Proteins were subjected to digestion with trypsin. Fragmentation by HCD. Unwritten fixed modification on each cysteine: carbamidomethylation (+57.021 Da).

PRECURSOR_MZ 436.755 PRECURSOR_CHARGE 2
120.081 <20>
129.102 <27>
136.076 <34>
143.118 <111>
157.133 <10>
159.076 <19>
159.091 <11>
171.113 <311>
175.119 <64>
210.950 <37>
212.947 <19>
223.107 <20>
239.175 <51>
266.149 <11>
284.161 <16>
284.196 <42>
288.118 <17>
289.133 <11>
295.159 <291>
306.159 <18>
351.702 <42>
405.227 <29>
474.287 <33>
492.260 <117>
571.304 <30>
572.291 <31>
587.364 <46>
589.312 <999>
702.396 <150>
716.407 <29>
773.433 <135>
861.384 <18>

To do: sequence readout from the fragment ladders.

Precursor m/z = 436.755, charge = 2+, neutral mass = 871.495 Da.

The y series goes from the C-terminus, and its starting value is water plus a proton (19.018):
y1 175.119: +156.101 = R
y2 306.159: +131.040 = M
y3 405.227: +99.068 = V
y4 492.260: +87.033 = S
y5 589.312: +97.052 = P
y6 702.396: +113.084 = L/I
y7 773.433: +71.037 = A
Whole peptide (MH+) minus the last y ion: 99.07 = V

b fragments, read from the N-terminus, starting with one proton (1.007):
b2 171.113: +170.106 = a gap that fits A + V, or G + L/I (order open)
b3 284.196: +113.083 = L/I

With a calculated mass of 871.495 Da, VALPSVMR is the matched peptide. The ladders do not distinguish L from I.

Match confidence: secure, 99%
Fragment ions:
ion	m/z
y5	589.31
b2	171.11
y5^2	295.16
y6	702.40
y7	773.43
y4	492.26
a2	143.12
y1	175.12
y6^2	351.70
b3	284.20
y5-NH3	572.29
y5-H2O	571.30
y3	405.23
y2	306.16
internal PSV	284.16
y2-NH3	289.13
internal PSV-H2O	266.15